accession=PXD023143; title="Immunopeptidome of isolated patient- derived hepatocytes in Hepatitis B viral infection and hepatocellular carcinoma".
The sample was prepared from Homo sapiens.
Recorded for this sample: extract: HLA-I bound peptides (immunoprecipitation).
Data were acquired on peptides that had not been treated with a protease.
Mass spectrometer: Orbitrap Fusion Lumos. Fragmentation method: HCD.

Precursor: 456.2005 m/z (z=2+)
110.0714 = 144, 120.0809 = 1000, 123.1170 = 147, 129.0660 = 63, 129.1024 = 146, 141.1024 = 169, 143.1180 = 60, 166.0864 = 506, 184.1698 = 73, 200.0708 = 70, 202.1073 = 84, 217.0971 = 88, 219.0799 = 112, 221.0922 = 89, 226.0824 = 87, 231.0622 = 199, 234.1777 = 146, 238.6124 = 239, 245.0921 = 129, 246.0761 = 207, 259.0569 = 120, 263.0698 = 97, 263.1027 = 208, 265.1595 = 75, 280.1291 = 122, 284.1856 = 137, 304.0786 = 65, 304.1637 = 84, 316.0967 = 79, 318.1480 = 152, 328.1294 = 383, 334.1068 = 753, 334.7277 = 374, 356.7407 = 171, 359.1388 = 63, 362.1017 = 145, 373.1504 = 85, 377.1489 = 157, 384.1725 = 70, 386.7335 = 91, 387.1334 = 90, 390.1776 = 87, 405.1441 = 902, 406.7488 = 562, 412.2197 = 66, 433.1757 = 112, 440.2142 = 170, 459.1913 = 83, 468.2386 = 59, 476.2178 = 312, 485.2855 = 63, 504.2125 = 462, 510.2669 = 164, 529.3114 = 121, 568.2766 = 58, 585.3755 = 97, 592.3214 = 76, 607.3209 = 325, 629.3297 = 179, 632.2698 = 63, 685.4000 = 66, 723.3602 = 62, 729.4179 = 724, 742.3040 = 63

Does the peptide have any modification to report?
Yes; oxidation on M3.

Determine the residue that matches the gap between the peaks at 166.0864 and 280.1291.
The step is 114.0427; asparagine (N) has residue mass 114.0429 and matches it.

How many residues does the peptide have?
Number of residues: 8.

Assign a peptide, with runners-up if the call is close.
ADM[+15.9949]AVQNF (0.99)

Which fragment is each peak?
Imm-F (120.0809), b4 (405.1441), b3 (334.1068), y1 (166.0864), b5 (504.2125), a5 (476.2178), y2-NH3 (263.1027), b5-CH4SO (440.2142), a4 (377.1489), internal M[+15.9949]AV (318.1480), y2 (280.1291), internal DM[+15.9949]AV (433.1757), b4-H2O (387.1334), y3-H2O (390.1776), b3-H2O (316.0967), b6 (632.2698), b6-CH4SO (568.2766)

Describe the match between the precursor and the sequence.
The calculated m/z is 456.2000, so the error is +1.1 ppm.

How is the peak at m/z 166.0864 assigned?
mz=166.0864; ion=y1; description=the last residue (F), charge 1+

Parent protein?
Urocanate hydratase (UROC1, Q96N76), residues 569 to 576.

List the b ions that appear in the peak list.
b3, b4, b5 and b6.